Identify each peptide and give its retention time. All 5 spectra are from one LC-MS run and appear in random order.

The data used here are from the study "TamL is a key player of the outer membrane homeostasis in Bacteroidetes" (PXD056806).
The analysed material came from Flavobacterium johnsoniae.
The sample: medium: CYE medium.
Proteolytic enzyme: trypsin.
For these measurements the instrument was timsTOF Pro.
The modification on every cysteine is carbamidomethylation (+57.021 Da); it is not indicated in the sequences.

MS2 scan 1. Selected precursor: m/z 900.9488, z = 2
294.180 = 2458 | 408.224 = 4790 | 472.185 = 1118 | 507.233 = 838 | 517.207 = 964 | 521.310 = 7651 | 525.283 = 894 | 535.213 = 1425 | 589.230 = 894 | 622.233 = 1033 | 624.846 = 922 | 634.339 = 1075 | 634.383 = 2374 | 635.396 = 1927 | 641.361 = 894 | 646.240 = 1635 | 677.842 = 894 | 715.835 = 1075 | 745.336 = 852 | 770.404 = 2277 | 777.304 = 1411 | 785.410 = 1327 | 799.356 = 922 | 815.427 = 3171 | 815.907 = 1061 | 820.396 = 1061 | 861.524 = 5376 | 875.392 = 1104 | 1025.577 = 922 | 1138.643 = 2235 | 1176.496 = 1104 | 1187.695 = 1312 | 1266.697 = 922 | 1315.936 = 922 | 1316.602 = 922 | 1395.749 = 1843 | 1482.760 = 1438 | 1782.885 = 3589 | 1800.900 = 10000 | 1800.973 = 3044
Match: GNFSEQNYNLLLNFK
ID confidence: 99%
Close rivals: none
Peak identities:
294.180 = 2458 = y2 | 408.224 = 4790 = y3 | 472.185 = 1118 = ? | 507.233 = 838 = ? | 517.207 = 964 = b5-H2O | 521.310 = 7651 = y4 | 525.283 = 894 = ? | 535.213 = 1425 = b5 | 589.230 = 894 = ? | 622.233 = 1033 = ? | 624.846 = 922 = ? | 634.339 = 1075 = ? | 634.383 = 2374 = y5 | 635.396 = 1927 = ? | 641.361 = 894 = ? | 646.240 = 1635 = b6-NH3 | 677.842 = 894 = ? | 715.835 = 1075 = ? | 745.336 = 852 = ? | 770.404 = 2277 = ? | 777.304 = 1411 = b7 | 785.410 = 1327 = ? | 799.356 = 922 = ? | 815.427 = 3171 = y13^2 | 815.907 = 1061 = ? | 820.396 = 1061 = ? | 861.524 = 5376 = y7 | 875.392 = 1104 = ? | 1025.577 = 922 = ? | 1138.643 = 2235 = y9 | 1176.496 = 1104 = ? | 1187.695 = 1312 = ? | 1266.697 = 922 = y10 | 1315.936 = 922 = ? | 1316.602 = 922 = ? | 1395.749 = 1843 = y11 | 1482.760 = 1438 = y12 | 1782.885 = 3589 = ? | 1800.900 = 10000 = p | 1800.973 = 3044 = ?
Eluted at 74.9 min

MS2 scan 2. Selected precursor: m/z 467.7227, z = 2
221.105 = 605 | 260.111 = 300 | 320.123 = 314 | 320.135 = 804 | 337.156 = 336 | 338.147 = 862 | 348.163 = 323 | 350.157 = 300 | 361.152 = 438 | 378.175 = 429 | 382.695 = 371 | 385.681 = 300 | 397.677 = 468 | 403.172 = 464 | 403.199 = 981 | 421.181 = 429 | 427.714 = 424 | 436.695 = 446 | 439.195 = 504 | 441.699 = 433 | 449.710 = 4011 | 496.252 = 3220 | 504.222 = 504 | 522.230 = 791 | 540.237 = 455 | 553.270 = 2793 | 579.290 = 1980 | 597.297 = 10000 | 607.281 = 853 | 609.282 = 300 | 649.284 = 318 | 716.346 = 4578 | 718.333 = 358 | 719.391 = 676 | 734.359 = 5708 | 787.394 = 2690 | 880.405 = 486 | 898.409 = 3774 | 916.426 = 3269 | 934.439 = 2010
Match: EAHTTYGR
ID confidence: 99%
Close rivals: none
Peak identities:
221.105 = 605 = ? | 260.111 = 300 = ? | 320.123 = 314 = ? | 320.135 = 804 = b3-H2O | 337.156 = 336 = ? | 338.147 = 862 = b3 | 348.163 = 323 = ? | 350.157 = 300 = ? | 361.152 = 438 = ? | 378.175 = 429 = y3-NH3 | 382.695 = 371 = ? | 385.681 = 300 = ? | 397.677 = 468 = ? | 403.172 = 464 = ? | 403.199 = 981 = y7^2 | 421.181 = 429 = b4-H2O | 427.714 = 424 = ? | 436.695 = 446 = ? | 439.195 = 504 = b4 | 441.699 = 433 = ? | 449.710 = 4011 = ? | 496.252 = 3220 = y4 | 504.222 = 504 = ? | 522.230 = 791 = b5-H2O | 540.237 = 455 = b5 | 553.270 = 2793 = ? | 579.290 = 1980 = y5-H2O | 597.297 = 10000 = y5 | 607.281 = 853 = ? | 609.282 = 300 = ? | 649.284 = 318 = ? | 716.346 = 4578 = y6-H2O | 718.333 = 358 = ? | 719.391 = 676 = ? | 734.359 = 5708 = y6 | 787.394 = 2690 = y7-H2O | 880.405 = 486 = ? | 898.409 = 3774 = ? | 916.426 = 3269 = ? | 934.439 = 2010 = p
Eluted at 51.9 min

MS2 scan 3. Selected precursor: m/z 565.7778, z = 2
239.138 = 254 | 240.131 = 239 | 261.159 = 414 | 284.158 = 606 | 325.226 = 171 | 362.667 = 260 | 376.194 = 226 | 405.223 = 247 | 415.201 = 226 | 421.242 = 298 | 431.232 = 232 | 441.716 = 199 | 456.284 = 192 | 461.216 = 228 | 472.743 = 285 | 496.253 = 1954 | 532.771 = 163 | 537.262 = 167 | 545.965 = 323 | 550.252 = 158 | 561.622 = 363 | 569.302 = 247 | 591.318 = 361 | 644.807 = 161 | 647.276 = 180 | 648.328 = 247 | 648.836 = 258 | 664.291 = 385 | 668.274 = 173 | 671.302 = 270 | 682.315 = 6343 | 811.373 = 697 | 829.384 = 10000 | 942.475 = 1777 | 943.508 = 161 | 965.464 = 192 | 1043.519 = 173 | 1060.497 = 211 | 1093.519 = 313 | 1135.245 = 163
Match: STIFDAGTYR
ID confidence: 99%
Close rivals: none
Peak identities:
239.138 = 254 = ? | 240.131 = 239 = ? | 261.159 = 414 = internal IF | 284.158 = 606 = b3-H2O | 325.226 = 171 = ? | 362.667 = 260 = ? | 376.194 = 226 = ? | 405.223 = 247 = ? | 415.201 = 226 = y7^2 | 421.242 = 298 = ? | 431.232 = 232 = b4-H2O | 441.716 = 199 = ? | 456.284 = 192 = ? | 461.216 = 228 = ? | 472.743 = 285 = ? | 496.253 = 1954 = y4 | 532.771 = 163 = ? | 537.262 = 167 = ? | 545.965 = 323 = ? | 550.252 = 158 = ? | 561.622 = 363 = ? | 569.302 = 247 = ? | 591.318 = 361 = ? | 644.807 = 161 = ? | 647.276 = 180 = ? | 648.328 = 247 = ? | 648.836 = 258 = ? | 664.291 = 385 = ? | 668.274 = 173 = ? | 671.302 = 270 = ? | 682.315 = 6343 = y6 | 811.373 = 697 = y7-H2O | 829.384 = 10000 = y7 | 942.475 = 1777 = y8 | 943.508 = 161 = ? | 965.464 = 192 = ? | 1043.519 = 173 = y9 | 1060.497 = 211 = ? | 1093.519 = 313 = ? | 1135.245 = 163 = ?
Eluted at 46.3 min

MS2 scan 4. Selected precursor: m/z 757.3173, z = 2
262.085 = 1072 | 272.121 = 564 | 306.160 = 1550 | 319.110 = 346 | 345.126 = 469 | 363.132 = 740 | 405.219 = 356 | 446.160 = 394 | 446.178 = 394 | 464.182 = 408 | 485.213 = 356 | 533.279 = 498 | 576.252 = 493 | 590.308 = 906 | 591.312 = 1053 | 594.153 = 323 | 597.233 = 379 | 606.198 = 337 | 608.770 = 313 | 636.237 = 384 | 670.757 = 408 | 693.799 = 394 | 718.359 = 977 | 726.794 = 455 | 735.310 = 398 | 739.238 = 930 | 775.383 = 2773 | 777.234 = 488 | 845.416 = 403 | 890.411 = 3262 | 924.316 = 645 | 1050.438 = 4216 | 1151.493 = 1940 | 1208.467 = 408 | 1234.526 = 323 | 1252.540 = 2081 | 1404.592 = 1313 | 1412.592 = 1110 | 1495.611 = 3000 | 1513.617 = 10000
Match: TCTTCN(+0.98)GQGQVMR
ID confidence: 99%
Close rivals: none
Peak identities:
262.085 = 1072 = b2 | 272.121 = 564 = ? | 306.160 = 1550 = y2 | 319.110 = 346 = ? | 345.126 = 469 = b3-H2O | 363.132 = 740 = b3 | 405.219 = 356 = ? | 446.160 = 394 = ? | 446.178 = 394 = b4-H2O | 464.182 = 408 = b4 | 485.213 = 356 = ? | 533.279 = 498 = y4 | 576.252 = 493 = y10^2 | 590.308 = 906 = y5 | 591.312 = 1053 = ? | 594.153 = 323 = ? | 597.233 = 379 = ? | 606.198 = 337 = b5-H2O | 608.770 = 313 = ? | 636.237 = 384 = ? | 670.757 = 408 = ? | 693.799 = 394 = ? | 718.359 = 977 = y6 | 726.794 = 455 = ? | 735.310 = 398 = ? | 739.238 = 930 = b6 | 775.383 = 2773 = y7 | 777.234 = 488 = ? | 845.416 = 403 = ? | 890.411 = 3262 = y8 | 924.316 = 645 = b8 | 1050.438 = 4216 = y9 | 1151.493 = 1940 = y10 | 1208.467 = 408 = b11 | 1234.526 = 323 = y11-H2O | 1252.540 = 2081 = y11 | 1404.592 = 1313 = ? | 1412.592 = 1110 = y12 | 1495.611 = 3000 = ? | 1513.617 = 10000 = p
Eluted at 12.0 min

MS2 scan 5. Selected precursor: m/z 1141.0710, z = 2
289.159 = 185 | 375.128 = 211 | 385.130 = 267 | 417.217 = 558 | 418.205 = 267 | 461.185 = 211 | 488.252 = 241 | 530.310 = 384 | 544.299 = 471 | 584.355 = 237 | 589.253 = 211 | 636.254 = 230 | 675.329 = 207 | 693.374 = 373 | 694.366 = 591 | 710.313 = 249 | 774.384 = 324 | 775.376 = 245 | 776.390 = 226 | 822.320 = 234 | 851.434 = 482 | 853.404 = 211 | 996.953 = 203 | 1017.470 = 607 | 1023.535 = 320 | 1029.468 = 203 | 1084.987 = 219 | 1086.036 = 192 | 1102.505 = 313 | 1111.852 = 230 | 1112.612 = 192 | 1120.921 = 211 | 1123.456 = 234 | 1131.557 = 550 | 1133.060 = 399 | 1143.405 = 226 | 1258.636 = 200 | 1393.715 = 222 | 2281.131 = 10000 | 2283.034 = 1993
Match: ITESITENQ(+0.98)LQATSAYLQNR
ID confidence: 85%
Close rivals: ITESITENQLQ(+0.98)ATSAYLQNR (5%); ITESITEN(+0.98)QLQATSAYLQNR (5%)
The peaks do not settle the modification site.
Peak identities for the leading candidate:
289.159 = 185 = y2 | 375.128 = 211 = ? | 385.130 = 267 = ? | 417.217 = 558 = y3 | 418.205 = 267 = ? | 461.185 = 211 = ? | 488.252 = 241 = ? | 530.310 = 384 = y4 | 544.299 = 471 = b5 | 584.355 = 237 = ? | 589.253 = 211 = ? | 636.254 = 230 = ? | 675.329 = 207 = ? | 693.374 = 373 = y5 | 694.366 = 591 = ? | 710.313 = 249 = ? | 774.384 = 324 = b7 | 775.376 = 245 = ? | 776.390 = 226 = ? | 822.320 = 234 = ? | 851.434 = 482 = y7 | 853.404 = 211 = ? | 996.953 = 203 = ? | 1017.470 = 607 = b9 | 1023.535 = 320 = y9 | 1029.468 = 203 = ? | 1084.987 = 219 = ? | 1086.036 = 192 = ? | 1102.505 = 313 = ? | 1111.852 = 230 = ? | 1112.612 = 192 = ? | 1120.921 = 211 = ? | 1123.456 = 234 = ? | 1131.557 = 550 = ? | 1133.060 = 399 = ? | 1143.405 = 226 = ? | 1258.636 = 200 = b11 | 1393.715 = 222 = y12 | 2281.131 = 10000 = p | 2283.034 = 1993 = ?
Eluted at 69.4 min